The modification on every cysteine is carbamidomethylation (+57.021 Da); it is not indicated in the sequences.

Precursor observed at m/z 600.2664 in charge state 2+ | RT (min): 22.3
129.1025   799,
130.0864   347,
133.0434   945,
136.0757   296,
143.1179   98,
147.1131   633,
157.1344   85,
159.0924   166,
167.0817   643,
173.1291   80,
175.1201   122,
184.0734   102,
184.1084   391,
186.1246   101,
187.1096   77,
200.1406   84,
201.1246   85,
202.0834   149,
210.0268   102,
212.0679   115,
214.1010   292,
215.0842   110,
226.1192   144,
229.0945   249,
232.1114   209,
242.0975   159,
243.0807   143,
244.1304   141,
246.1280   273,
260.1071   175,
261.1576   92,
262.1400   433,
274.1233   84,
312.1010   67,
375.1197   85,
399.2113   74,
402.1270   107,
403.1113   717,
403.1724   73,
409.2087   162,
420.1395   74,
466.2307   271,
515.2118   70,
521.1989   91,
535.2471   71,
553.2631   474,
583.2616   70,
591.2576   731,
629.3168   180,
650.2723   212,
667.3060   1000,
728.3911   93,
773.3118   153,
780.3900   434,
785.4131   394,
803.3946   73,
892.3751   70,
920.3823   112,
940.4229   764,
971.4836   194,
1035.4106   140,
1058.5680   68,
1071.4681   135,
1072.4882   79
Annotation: 147.1131 -> y1, 262.1400 -> y2, 409.2087 -> y3, 466.2307 -> y4, 553.2631 -> y5, 667.3060 -> y6, 780.3900 -> y7, 940.4229 -> y8, 1071.4681 -> y9, 260.1071 -> b2, 420.1395 -> b3, 129.1025 -> y1-H2O, 130.0864 -> y1-NH3, 244.1304 -> y2-H2O, 535.2471 -> y5-H2O, 242.0975 -> b2-H2O, 243.0807 -> b2-NH3, 402.1270 -> b3-H2O, 403.1113 -> b3-NH3, 515.2118 -> b4-H2O, 773.3118 -> b7-H2O, 920.3823 -> b8-H2O, 1035.4106 -> b9-H2O, 232.1114 -> a2, 591.2576 -> p-H2O++, 184.0734 -> internal NS-H2O, 202.0834 -> internal NS, 246.1280 -> internal CI-CO, 274.1233 -> internal CI, 133.0434 -> Imm-C(cam)
ID: QMCINSGFDK [near certain, 99%]
Chemical formula: C49H78N14O17S2 | Explained intensity: 66% | Neutral mass: 1198.518 Da | Order taken from the database: none

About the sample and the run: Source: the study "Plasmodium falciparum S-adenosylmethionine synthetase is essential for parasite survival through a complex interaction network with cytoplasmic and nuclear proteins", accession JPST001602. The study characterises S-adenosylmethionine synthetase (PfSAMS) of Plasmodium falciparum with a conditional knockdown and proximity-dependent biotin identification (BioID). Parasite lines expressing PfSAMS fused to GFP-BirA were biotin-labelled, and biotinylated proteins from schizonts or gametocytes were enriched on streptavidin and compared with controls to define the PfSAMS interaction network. Enzymatic digestion was performed using trypsin. Fragment ions were generated by HCD.